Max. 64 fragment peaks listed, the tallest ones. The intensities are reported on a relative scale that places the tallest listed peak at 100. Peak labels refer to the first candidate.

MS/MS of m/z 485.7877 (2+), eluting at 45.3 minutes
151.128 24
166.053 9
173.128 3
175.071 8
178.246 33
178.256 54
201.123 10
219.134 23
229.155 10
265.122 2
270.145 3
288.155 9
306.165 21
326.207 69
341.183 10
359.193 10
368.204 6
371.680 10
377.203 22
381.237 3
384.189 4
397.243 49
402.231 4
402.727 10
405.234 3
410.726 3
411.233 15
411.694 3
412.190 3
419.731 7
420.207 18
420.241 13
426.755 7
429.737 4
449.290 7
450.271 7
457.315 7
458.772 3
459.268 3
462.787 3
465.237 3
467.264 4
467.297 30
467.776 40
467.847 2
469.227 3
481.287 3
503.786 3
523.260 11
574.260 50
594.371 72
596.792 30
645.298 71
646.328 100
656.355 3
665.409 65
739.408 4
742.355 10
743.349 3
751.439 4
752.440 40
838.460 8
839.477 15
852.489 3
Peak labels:
- 201.123: y2-H2O
- 219.134: y2
- 288.155: y3-H2O
- 306.165: y3
- 359.193: y4-H2O
- 368.204: b3
- 377.203: y4
- 411.233: b8-H2O^2
- 420.241: b8^2
- 481.287: b4
- 594.371: b5
- 665.409: b6
- 752.440: b7
- 839.477: b8
Peptide call: NPRLIASSL
Estimated probability: 99%
Modifications: none
Calculated mass: 969.5607 Da
Mass error: +0.1 ppm
Cleavages seen: 6 of 8
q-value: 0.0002
Source protein: GTPase-activating protein and VPS9 domain-containing protein 1 (GAPVD1, Q14C86)
Protein's organism: Homo sapiens
Precursor neutral mass: 969.561 Da

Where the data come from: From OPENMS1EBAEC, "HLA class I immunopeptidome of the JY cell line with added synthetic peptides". Sample species: Homo sapiens. There was no protease digestion in this experiment. Fragmentation was done with CID.